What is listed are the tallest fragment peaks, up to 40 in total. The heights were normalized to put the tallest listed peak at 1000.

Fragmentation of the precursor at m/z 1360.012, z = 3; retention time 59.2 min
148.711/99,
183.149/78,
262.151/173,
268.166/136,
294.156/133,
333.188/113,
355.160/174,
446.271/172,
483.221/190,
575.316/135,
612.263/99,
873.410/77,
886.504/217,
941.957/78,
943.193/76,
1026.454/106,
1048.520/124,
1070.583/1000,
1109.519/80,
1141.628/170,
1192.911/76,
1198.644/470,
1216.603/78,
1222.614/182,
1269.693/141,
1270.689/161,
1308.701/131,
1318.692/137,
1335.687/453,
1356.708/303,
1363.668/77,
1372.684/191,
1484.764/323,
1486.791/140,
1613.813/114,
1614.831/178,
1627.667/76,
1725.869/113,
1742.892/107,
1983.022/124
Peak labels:
y10 1070.58
y12 1198.64
b13 1335.69
y16 1484.76
y14 1356.71
y8 886.50
internal-PEQQ 483.22
b12 1222.61
internal-PEQ 355.16
y2 262.15
y4 446.27
y11 1141.63
y13 M+1 1270.69
y13 1269.69
internal-PLG 268.17
y5 575.32
b3 294.16
y21^2 1048.52
y17 1613.81
y3 333.19
internal-PEQQE 612.26
b11 1109.52
Candidate peptides:
1) GVHKEGSLGDELLPLGYSEPEQQEGASAGAPSPTLELASR as its M+1 isotope - 90%
Mods: none
Formula: C175H278N48O64
Matched intensity: 72%
Cleavages seen: 17 of 39
Residues whose order the peaks leave open: G1-H3, K4-E11, P14-E19, P20-Q23, G25-A26, P31-S32, P33-L35, S39-R40

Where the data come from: The sample comes from Homo sapiens. Proteins were digested with trypsin. Fragmented by HCD.